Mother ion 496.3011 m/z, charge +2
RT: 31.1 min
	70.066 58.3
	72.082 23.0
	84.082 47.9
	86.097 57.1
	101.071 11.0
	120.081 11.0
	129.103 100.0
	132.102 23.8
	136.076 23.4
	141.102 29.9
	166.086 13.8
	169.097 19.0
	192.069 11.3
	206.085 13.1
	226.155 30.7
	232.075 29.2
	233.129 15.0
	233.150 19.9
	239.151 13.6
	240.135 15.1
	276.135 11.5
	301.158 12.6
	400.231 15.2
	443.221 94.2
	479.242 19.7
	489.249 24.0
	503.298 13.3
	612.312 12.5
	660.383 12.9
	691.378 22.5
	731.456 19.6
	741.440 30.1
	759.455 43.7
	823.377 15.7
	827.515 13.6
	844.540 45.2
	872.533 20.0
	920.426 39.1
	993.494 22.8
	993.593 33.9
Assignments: 72.082 immonium V, 84.082 immonium K-NH3, 86.097 immonium L/I, 101.071 immonium Q, 120.081 immonium F, 233.150 y2, 239.151 b2-H2O, 240.135 b2-NH3, 503.298 FQKV internal, 660.383 b5, 731.456 a6, 741.440 b6-H2O, 759.455 b6, 844.540 a7, 872.533 b7
Proposed peptide: KQFQKVIT 0.90
Modified residues: none; Calculated mass: 990.5862 Da; Mass error: +1.4 ppm; Explained intensity: 35%; Cleavages seen: 3 of 7; Protein match: Staphylococcal nuclease domain-containing protein 1 (SND1, Q7KZF4); Residues: 869-876; Residues the ladder does not order: K1-K5

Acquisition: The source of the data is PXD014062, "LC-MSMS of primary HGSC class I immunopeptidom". This sample is of Homo sapiens origin. Recorded for this sample: material: ovarian tumor tissue; clinical group: high-grade serous ovarian carcinoma; extract: MHC class I immunoprecipitated peptides (W6/32). Protease: none. The spectra were recorded on Q Exactive HF.